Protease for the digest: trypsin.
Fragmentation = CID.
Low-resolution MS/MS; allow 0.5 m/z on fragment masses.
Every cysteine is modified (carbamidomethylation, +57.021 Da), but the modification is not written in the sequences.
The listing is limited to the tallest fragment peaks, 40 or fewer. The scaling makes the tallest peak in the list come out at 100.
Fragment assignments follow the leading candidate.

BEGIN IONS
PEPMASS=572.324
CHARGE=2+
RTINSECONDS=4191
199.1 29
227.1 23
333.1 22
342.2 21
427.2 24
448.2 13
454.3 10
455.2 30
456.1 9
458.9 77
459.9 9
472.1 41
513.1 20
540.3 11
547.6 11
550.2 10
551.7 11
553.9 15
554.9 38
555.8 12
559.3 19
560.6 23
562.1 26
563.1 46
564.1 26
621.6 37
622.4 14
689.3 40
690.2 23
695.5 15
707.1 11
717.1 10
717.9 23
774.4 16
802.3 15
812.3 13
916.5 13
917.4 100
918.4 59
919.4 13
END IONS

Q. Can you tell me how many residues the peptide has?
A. 9 residues in total.

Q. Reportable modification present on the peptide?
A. No modification to report.

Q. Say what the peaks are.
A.
mz,ion
917.4,y7
918.4,y7 isotope
563.1,prec-H2O++
689.3,y5
455.2,b4
199.1,a2
427.2,a4
227.1,b2
690.2,y5 isotope
333.1,y2
342.2,b3
802.3,y6
448.2,y3
540.3,a5
550.2,b5-H2O
456.1,b4 isotope

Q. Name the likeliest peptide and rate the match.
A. LIDILQDWK
Assignment confidence: 0.99

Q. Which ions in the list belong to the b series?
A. b2, b3 and b4.

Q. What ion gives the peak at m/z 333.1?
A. The peak at m/z 333.1 belongs to y2, i.e. the last 2 residues (WK), charge 1+.

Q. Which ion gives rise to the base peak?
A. m/z 917.4 is assigned as y7, that is, the last 7 residues (DILQDWK), charge 1+.